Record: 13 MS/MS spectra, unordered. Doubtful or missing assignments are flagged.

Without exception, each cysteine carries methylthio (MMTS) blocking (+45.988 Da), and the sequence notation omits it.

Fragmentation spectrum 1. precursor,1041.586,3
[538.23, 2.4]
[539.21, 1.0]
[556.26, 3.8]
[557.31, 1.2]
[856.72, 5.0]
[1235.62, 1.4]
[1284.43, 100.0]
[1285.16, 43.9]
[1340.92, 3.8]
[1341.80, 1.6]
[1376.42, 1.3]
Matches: {"ATAQAIPPPSASVLVPATLPPSSKPLVEIDR": "60%", "none of these": "40%"}
Annotated peaks: 1284.43: y25^2+ | 856.72: y25^3+ | 1340.92: y26^2+ | 556.26: b6 | 538.23: b6-H2O | 539.21: b6-H2O isotope | 557.31: b6 isotope

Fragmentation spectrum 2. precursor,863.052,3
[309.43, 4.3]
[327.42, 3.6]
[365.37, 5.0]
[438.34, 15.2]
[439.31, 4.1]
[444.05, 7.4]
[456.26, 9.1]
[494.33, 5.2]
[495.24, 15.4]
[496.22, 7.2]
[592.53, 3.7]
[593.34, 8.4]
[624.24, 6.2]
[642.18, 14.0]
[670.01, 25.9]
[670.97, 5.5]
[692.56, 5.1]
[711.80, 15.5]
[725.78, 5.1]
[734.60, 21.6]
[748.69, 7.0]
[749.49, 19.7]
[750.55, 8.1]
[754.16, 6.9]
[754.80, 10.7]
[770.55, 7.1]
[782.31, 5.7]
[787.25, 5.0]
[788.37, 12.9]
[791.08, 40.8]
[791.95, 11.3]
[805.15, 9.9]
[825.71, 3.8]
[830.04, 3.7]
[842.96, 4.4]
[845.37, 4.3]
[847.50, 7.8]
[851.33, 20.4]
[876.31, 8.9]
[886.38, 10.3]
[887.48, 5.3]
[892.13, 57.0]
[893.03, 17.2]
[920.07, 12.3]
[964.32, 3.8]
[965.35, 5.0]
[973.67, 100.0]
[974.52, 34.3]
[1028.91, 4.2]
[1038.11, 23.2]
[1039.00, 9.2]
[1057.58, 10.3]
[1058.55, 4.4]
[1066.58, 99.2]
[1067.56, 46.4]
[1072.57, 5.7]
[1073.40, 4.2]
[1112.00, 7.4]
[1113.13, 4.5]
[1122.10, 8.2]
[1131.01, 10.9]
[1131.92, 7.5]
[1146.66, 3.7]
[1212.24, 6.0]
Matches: {"(pyro)-QNTEGEYAMLEHESVHGVVESMK": "99%"}
Annotated peaks: 494.33: y4 | 593.34: y5 | 886.38: y8 | 1072.57: y10 | 670.01: y12^2+ | 734.60: y13^2+ | 791.08: y14^2+ | 892.13: y16^2+ | 973.67: y17^2+ | 1038.11: y18^2+ | 1066.58: y19^2+ | 1131.01: y20^2+ | 456.26: b4 | 642.18: b6 | 805.15: b7 | 876.31: b8 | 851.33: b15^2+ | 920.07: b16^2+ | 1112.00: b20^2+ | 1057.58: y19-H2O^2+ | 1122.10: y20-H2O^2+ | 624.24: b6-H2O | 787.25: b7-H2O | 495.24: b5-H2O or b9-H2O^2+ | 749.49: y7 or b13-H2O^2+ | 788.37: y21^3+ or b7-NH3 | 887.48: y8 isotope | 1073.40: y10 isotope

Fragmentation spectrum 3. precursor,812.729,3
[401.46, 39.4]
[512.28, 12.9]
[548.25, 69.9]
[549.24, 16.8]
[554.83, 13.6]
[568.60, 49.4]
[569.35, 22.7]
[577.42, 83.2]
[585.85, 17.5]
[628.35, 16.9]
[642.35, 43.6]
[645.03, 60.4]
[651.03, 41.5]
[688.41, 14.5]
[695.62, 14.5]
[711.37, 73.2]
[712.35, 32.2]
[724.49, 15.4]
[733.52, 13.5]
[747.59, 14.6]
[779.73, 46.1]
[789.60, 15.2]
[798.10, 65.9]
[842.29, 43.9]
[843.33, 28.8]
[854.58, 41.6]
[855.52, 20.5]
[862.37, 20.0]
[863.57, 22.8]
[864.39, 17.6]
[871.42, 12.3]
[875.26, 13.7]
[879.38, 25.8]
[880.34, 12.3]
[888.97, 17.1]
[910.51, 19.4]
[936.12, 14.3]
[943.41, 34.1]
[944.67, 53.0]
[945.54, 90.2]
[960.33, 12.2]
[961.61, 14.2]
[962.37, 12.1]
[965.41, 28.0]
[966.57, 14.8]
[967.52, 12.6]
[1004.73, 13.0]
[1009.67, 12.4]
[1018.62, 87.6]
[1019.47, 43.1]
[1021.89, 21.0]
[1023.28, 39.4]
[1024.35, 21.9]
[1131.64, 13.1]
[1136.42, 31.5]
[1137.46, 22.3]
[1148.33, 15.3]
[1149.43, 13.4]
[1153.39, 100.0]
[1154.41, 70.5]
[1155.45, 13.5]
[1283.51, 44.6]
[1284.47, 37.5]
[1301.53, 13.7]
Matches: {"GVSHADDLLDIFPLTMYFPER": "90%"}
Annotated peaks: 548.25: y4 | 711.37: y5 | 842.29: y6 | 943.41: y7 | 1153.39: y9 | 577.42: y9^2+ | 651.03: y10^2+ | 1023.28: b10 | 512.28: b10^2+ | 1136.42: b11 | 568.60: b11^2+ | 1283.51: b12 | 642.35: b12^2+ | 747.59: b14^2+ | 798.10: b15^2+ | 863.57: b16^2+ | 944.67: b17^2+ | 1018.62: b18^2+ | 1009.67: b18-H2O^2+ | 1131.64: b20^2+ or y19-H2O^2+ | 549.24: y4 isotope | 712.35: y5 isotope | 843.33: y6 isotope | 1024.35: b10 isotope | 1137.46: b11 isotope | 1154.41: y9 isotope | 1284.47: b12 isotope

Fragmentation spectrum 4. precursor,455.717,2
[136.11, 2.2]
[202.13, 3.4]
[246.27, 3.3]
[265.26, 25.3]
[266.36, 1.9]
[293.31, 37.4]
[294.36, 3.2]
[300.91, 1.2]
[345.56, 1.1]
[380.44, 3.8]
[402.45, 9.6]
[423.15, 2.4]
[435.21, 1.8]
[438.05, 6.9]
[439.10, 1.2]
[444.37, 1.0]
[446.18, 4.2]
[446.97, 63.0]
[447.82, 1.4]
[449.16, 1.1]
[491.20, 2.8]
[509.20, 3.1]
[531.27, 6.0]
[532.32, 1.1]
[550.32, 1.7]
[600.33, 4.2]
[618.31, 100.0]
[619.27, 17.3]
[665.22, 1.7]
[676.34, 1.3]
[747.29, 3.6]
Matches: {"YESEGVAR": "99%"}
Annotated peaks: 246.27: y2 | 402.45: y4 | 531.27: y5 | 618.31: y6 | 747.29: y7 | 293.31: b2 | 509.20: b4 | 600.33: y6-H2O | 491.20: b4-H2O | 265.26: a2 | 446.97: prec-H2O^2+ | 532.32: y5 isotope | 619.27: y6 isotope

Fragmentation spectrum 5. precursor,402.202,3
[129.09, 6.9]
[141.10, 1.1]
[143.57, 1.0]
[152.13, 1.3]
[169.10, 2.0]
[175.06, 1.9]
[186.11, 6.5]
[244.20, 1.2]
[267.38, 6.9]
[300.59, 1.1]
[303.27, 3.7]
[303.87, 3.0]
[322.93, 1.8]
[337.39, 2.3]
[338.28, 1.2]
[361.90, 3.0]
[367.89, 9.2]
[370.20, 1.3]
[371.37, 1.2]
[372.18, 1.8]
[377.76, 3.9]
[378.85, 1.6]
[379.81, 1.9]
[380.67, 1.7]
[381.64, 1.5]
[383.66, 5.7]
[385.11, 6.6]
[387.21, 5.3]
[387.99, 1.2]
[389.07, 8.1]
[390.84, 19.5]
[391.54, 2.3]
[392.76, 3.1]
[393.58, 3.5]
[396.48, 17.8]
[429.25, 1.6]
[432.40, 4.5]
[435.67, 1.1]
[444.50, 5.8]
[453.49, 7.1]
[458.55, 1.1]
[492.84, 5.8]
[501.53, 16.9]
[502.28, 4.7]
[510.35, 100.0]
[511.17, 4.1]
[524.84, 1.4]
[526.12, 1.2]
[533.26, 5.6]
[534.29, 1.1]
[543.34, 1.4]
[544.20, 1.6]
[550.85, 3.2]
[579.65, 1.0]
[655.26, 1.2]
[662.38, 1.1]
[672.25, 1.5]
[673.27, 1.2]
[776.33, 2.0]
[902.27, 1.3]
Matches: {"GKNENETEKR": "99%"}
Annotated peaks: 303.27: y2 | 432.40: y3 | 533.26: y4 | 267.38: y4^2+ | 389.07: y6^2+ | 453.49: y7^2+ | 510.35: y8^2+ | 186.11: b2 | 387.21: b7^2+ | 501.53: y8-H2O^2+ | 396.48: prec-H2O^3+ | 534.29: y4 isotope

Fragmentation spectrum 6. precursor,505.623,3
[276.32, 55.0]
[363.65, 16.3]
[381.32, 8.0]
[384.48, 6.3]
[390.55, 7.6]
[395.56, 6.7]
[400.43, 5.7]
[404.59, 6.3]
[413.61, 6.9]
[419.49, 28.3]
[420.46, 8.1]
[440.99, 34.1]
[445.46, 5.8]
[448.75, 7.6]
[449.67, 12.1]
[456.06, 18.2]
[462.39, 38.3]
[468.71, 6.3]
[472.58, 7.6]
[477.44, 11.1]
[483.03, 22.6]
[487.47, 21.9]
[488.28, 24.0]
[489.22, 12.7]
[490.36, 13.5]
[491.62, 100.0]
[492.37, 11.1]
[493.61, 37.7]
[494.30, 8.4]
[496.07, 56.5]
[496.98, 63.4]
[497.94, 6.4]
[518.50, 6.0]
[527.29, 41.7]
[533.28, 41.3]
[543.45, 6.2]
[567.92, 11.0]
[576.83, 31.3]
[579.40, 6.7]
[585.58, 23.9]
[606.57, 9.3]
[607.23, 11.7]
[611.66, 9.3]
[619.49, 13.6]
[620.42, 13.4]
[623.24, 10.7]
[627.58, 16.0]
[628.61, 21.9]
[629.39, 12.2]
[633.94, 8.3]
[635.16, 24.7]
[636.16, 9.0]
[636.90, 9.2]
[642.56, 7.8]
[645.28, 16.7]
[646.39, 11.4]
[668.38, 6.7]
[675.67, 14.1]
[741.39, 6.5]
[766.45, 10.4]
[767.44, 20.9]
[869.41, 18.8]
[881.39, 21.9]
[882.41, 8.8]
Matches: {"QLAVTLDQLAVSTR": "99%"}
Annotated peaks: 276.32: y2 | 462.39: y4 | 533.28: y5 | 741.39: b7 | 869.41: b8 | 491.62: b9^2+ | 527.29: b10^2+ | 576.83: b11^2+ | 543.45: y10-H2O^2+ | 483.03: b9-H2O^2+ | 518.50: b10-H2O^2+ | 611.66: b12-H2O^2+

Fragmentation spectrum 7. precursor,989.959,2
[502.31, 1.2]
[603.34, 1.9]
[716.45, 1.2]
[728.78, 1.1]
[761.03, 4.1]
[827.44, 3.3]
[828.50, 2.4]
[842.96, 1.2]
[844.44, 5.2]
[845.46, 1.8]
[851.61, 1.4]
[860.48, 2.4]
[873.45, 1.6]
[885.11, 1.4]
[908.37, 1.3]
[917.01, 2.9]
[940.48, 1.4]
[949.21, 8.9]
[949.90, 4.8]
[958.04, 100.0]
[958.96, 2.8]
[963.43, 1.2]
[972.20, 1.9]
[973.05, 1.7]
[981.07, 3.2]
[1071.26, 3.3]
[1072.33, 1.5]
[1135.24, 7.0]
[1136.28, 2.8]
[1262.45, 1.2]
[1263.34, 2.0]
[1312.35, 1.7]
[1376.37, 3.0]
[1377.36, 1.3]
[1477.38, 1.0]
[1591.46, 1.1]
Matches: {"SQQDEERM(ox)DQLTNQLK": "99%"}
Annotated peaks: 844.44: y7 | 761.03: y12^2+ | 1135.24: b9 | 1376.37: b11 | 860.48: b14^2+ | 917.01: b15^2+ | 827.44: y7-NH3 | 981.07: prec-H2O^2+ | 845.46: y7 isotope | 1136.28: b9 isotope | 1377.36: b11 isotope

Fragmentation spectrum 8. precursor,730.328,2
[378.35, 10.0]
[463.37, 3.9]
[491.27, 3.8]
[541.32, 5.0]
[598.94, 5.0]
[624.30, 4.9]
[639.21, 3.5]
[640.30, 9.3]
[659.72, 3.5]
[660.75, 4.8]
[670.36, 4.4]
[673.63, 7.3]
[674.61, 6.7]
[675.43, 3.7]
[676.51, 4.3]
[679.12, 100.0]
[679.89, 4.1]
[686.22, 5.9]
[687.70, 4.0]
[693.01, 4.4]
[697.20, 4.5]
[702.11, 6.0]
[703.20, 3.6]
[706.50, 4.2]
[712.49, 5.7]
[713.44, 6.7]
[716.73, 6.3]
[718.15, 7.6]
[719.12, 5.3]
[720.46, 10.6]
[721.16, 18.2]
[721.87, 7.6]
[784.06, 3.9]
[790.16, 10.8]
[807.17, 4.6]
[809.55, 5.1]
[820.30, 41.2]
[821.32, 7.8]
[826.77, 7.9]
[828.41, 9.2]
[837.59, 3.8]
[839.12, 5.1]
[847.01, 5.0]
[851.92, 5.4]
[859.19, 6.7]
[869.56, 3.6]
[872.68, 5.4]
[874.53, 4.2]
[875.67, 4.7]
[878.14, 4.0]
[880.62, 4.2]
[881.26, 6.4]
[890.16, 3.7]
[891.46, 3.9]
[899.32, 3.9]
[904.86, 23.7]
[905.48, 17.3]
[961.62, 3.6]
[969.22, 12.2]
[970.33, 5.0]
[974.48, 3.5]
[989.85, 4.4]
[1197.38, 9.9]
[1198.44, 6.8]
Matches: {"YVDLCPAFQDSR": "85%", "none of these": "15%"}
Annotated peaks: 820.30: y7 | 969.22: y8 | 1197.38: y10 | 378.35: b3 | 491.27: b4 | 640.30: b5 | 790.16: b7-H2O | 721.16: prec-H2O^2+ | 821.32: y7 isotope | 970.33: y8 isotope

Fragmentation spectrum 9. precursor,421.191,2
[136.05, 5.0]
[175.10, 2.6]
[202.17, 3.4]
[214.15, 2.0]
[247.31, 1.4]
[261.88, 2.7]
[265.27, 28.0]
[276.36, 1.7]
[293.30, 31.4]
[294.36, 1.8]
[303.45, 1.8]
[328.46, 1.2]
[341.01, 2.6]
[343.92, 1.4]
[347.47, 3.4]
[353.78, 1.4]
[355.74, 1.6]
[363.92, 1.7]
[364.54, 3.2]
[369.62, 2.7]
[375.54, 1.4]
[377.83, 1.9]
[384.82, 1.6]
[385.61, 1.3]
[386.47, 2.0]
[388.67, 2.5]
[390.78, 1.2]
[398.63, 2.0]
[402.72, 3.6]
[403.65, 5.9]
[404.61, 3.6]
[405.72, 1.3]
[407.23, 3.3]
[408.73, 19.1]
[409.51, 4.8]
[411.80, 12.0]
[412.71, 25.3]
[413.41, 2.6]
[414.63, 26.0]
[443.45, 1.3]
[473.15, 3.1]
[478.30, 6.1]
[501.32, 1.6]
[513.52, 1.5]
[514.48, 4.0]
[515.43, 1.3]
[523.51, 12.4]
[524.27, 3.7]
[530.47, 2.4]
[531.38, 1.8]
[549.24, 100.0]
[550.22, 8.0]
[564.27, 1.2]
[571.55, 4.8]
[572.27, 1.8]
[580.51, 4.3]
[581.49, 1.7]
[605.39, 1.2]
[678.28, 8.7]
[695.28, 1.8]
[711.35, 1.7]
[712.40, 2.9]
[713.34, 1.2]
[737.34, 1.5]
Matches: {"YEAMAEK": "99%"}
Annotated peaks: 347.47: y3 | 478.30: y4 | 549.24: y5 | 678.28: y6 | 293.30: b2 | 265.27: a2 | 550.22: y5 isotope

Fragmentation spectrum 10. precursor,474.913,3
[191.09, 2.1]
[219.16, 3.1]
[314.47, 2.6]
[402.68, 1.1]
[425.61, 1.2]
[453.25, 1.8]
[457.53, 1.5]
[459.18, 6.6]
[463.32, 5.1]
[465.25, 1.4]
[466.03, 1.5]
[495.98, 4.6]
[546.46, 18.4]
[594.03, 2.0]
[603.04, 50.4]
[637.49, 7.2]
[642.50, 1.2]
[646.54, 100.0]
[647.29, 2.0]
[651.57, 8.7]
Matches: {"MSLTTQLEDTKR": "90%"}
Annotated peaks: 495.98: y8^2+ | 546.46: y9^2+ | 603.04: y10^2+ | 646.54: y11^2+ | 219.16: b2 | 594.03: y10-H2O^2+ | 637.49: y11-H2O^2+ | 191.09: a2

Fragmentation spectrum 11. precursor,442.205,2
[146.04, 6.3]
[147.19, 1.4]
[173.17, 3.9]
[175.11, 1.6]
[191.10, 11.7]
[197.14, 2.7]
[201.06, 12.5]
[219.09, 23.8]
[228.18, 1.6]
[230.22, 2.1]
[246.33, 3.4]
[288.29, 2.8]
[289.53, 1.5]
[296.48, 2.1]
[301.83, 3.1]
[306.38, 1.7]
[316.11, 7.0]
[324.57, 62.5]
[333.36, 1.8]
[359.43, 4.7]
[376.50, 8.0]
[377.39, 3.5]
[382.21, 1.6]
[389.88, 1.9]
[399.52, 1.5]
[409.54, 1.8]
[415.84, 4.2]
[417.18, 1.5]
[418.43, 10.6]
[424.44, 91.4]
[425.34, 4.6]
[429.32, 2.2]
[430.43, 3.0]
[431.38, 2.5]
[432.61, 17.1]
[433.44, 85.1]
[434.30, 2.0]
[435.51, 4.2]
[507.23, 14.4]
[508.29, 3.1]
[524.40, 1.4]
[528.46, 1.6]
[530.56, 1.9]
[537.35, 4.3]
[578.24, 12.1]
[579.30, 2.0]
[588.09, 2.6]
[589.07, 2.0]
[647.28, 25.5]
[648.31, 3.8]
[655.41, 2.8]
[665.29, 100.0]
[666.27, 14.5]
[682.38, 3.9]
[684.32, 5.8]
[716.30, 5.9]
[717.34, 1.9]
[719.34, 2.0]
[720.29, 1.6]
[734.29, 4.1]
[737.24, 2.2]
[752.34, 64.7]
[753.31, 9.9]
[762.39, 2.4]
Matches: {"MSSAMSAAK": "99%"}
Annotated peaks: 507.23: y5 | 578.24: y6 | 665.29: y7 | 752.34: y8 | 219.09: b2 | 666.27: b7 | 737.24: b8 | 647.28: y7-H2O | 734.29: y8-H2O | 191.10: a2 | 201.06: b2-H2O or y2-NH3 | 433.44: prec-H2O^2+ | 579.30: y6 isotope | 753.31: y8 isotope

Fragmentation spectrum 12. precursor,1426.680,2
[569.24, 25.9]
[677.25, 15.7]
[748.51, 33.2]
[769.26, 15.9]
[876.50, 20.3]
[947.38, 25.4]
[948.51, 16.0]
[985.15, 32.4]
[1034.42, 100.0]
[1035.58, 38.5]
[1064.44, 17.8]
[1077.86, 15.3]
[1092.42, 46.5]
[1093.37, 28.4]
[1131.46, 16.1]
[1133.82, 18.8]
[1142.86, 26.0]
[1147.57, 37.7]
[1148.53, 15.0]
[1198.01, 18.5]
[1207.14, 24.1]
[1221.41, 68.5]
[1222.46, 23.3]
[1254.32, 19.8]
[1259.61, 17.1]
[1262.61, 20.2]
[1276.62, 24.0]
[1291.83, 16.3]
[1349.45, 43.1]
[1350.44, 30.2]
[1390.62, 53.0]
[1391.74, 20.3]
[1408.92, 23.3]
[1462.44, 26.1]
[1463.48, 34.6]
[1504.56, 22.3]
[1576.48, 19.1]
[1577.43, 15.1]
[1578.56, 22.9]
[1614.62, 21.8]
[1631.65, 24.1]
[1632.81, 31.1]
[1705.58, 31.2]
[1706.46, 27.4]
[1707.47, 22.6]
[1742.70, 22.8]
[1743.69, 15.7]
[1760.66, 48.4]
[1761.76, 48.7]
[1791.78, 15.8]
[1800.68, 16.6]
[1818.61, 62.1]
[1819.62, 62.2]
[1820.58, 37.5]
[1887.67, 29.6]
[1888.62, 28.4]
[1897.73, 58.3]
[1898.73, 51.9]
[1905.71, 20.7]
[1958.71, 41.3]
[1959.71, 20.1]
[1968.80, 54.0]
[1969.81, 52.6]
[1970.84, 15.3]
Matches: {"(pyro)-QAEQELSDAHEQLNELSAQATSISAAK": "99%"}
Annotated peaks: 677.25: y7 | 748.51: y8 | 876.50: y9 | 947.38: y10 | 1034.42: y11 | 1147.57: y12 | 1276.62: y13 | 1390.62: y14 | 1631.65: y16 | 1760.66: y17 | 1897.73: y18 | 1968.80: y19 | 985.15: y19^2+ | 1142.86: y22^2+ | 1207.14: y23^2+ | 569.24: b5 | 769.26: b7 | 1092.42: b10 | 1221.41: b11 | 1349.45: b12 | 1462.44: b13 | 1576.48: b14 | 1705.58: b15 | 1818.61: b16 | 1905.71: b17 | 1259.61: y13-NH3 | 1614.62: y16-NH3 | 1742.70: y17-H2O | 1800.68: b16-H2O | 1887.67: b17-H2O | 1958.71: b18-H2O | 1064.44: a10 | 948.51: y10 isotope | 1035.58: y11 isotope | 1093.37: b10 isotope | 1148.53: y12 isotope | 1222.46: b11 isotope | 1350.44: b12 isotope | 1391.74: y14 isotope | 1577.43: b14 isotope | 1706.46: b15 isotope | 1743.69: y17-H2O isotope | 1761.76: y17 isotope | 1819.62: b16 isotope | 1888.62: b17-H2O isotope | 1898.73: y18 isotope | 1969.81: y19 isotope

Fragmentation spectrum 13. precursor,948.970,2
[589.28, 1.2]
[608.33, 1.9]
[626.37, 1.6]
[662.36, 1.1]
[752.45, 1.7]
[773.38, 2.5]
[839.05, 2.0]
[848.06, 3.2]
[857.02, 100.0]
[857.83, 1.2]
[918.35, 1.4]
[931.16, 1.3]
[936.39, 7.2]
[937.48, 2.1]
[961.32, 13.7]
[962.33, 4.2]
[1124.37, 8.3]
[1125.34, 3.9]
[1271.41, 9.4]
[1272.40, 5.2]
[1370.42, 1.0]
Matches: {"AIPGSTVFYPSDAVSTER": "90%"}
Annotated peaks: 961.32: y9 | 1124.37: y10 | 1271.41: y11 | 857.02: y16^2+ | 773.38: b8 | 936.39: b9 | 848.06: y16-H2O^2+ | 608.33: b7-H2O | 918.35: b9-H2O | 937.48: b9 isotope | 962.33: y9 isotope | 1125.34: y10 isotope | 1272.40: y11 isotope

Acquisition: This sample is of Bemisia tabaci origin. Sample conditions: material: whole adult insects; medium: cotton seedlings. enzyme=trypsin. Which instrument? LTQ Orbitrap Velos. Expect fragment mass errors of up to 0.5 m/z.